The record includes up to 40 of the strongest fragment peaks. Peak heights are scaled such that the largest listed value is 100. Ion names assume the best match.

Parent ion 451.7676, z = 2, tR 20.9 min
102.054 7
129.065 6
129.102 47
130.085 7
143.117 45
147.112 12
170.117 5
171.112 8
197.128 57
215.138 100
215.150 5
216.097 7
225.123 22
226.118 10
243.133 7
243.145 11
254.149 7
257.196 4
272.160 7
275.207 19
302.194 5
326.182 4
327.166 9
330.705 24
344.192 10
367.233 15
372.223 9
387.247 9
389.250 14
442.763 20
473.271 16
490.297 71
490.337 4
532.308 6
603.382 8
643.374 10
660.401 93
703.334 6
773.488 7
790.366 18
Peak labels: 147.112 is y1 +K, 275.207 is y2 +K, 389.250 is y3 +N, 490.297 is y4 +T, 603.382 is y5 +I, 302.194 is y5^2, 660.401 is y6 +G, 330.705 is y6^2, 773.488 is y7 +L, 387.247 is y7^2, 243.133 is b2 +EL, 129.102 is y1-18, 130.085 is y1-17, 257.196 is y2-18, 372.223 is y3-17, 473.271 is y4-17, 643.374 is y6-17, 225.123 is b2-18, 102.054 is a1, 215.138 is a2, 272.160 is a3, 442.763 is parent-18^2, 143.117 is internal LG-28, 171.112 is internal LG, 215.150 is internal NK-28, 216.097 is internal TN, 243.145 is internal NK, 326.182 is internal TNK-18, 344.192 is internal TNK
Assignment: ELGITNKK
Assignment confidence: high
Chemical formula: C39H71N11O13
Calculated mass: 901.5233 Da
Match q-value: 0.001
Species: Flavobacterium johnsoniae
Residues the ladder does not order: none

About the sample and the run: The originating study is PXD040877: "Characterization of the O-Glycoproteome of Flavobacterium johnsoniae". Derived from Flavobacterium johnsoniae UW101. Recorded for this sample: strain: UW101; extract: SDS-PAGE gel bands, trypsin digest. Protease for the digest: trypsin. The instrument was Orbitrap Fusion Lumos.